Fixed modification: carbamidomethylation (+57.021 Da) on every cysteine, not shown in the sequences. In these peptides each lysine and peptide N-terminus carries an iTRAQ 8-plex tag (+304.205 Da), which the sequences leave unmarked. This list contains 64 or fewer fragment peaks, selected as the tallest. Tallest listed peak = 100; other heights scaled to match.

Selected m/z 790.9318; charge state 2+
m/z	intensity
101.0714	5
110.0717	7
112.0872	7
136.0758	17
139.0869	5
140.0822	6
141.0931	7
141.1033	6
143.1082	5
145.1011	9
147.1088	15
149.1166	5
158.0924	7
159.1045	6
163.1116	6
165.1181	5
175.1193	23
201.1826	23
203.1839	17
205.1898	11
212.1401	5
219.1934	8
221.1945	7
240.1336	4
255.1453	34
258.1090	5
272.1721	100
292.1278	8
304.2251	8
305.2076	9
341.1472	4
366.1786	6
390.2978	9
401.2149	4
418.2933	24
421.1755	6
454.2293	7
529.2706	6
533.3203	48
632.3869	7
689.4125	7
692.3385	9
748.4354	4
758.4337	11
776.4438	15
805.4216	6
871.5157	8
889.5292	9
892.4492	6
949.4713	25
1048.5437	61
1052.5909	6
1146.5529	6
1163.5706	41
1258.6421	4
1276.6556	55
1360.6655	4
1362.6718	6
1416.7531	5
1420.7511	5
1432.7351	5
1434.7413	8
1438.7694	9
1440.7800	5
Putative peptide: LDVGSIYQEPR
ID confidence: firm
Other contenders: none in contention
Monoisotopic mass: 1579.8513 Da
Precursor mass error: -1.4 ppm
Matched intensity: 63%
Backbone bonds with an ion: 10 of 10
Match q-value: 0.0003
Stretches of unproven order: none
Fragment ions: 175.12 [y1], 272.17 [y2], 401.21 [y3], 529.27 [y4], 692.34 [y5], 805.42 [y6], 892.45 [y7], 949.47 [y8], 1048.54 [y9], 1163.57 [y10], 418.29 [b1], 533.32 [b2], 632.39 [b3], 689.41 [b4], 776.44 [b5], 889.53 [b6], 1052.59 [b7], 158.09 [y1-NH3], 255.15 [y2-NH3], 1146.55 [y10-NH3], 758.43 [b5-H2O], 871.52 [b6-H2O], 390.30 [a1], 258.11 [int(QE)], 292.13 [int(YQ)], 101.07 [immonium Q], 112.09 [immonium R-NH3], 136.08 [immonium Y]

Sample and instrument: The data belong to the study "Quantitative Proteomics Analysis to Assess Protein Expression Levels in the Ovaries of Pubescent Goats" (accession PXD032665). Biological source: Capra hircus. Enzymatic digestion was performed using trypsin. Instrument of acquisition: Q Exactive HF.